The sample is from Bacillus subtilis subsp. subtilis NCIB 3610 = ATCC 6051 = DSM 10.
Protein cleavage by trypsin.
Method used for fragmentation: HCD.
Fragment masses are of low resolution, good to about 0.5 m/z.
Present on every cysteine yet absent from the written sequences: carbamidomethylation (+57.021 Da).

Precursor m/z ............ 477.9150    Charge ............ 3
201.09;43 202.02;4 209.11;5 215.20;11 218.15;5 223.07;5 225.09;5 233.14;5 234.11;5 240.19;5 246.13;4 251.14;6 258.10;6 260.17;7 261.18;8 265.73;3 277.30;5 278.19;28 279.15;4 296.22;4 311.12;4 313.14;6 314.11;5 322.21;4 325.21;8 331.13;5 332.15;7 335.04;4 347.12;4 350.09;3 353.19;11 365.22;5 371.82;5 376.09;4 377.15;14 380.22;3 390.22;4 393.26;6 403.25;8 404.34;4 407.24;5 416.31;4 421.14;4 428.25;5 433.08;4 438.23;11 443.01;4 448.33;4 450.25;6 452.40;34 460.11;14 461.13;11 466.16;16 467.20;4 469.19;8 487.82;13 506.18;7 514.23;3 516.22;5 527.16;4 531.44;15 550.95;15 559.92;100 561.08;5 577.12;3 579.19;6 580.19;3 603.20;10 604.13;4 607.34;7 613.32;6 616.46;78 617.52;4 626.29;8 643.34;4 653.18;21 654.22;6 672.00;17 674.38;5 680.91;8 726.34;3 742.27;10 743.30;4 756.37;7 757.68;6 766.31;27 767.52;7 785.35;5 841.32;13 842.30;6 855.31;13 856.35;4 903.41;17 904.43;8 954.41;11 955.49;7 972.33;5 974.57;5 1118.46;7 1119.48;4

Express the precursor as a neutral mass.
The expression (m/z − 1.00728) × 3 evaluates to 1430.723 Da.

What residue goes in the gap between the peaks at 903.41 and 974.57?
The residue mass of alanine (A) is 71.04, which matches the gap of 71.16.

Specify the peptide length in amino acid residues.
Peptide length = 13 residues.

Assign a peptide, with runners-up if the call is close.
AEIGSAHLFEVMK 99%

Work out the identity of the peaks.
{"559.92": "y10++", "616.46": "y11++", "201.09": "b2+", "452.40": "y7++", "278.19": "y2+", "766.31": "y6+", "653.18": "y5+", "903.41": "y7+", "672.00": "y12-H2O++", "531.44": "y9++", "550.95": "y10-H2O++", "377.15": "y3+", "487.82": "y8++", "353.19": "b4-H2O+", "904.43": "y7+ isotope", "506.18": "y4+", "1118.46": "y10+", "654.22": "y5+ isotope", "974.57": "y8+", "1119.48": "y10+ isotope"}

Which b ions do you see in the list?
b2.

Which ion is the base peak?
The signal at m/z 559.92 is annotated y10++: the last 10 residues (GSAHLFEVMK), charge 2+.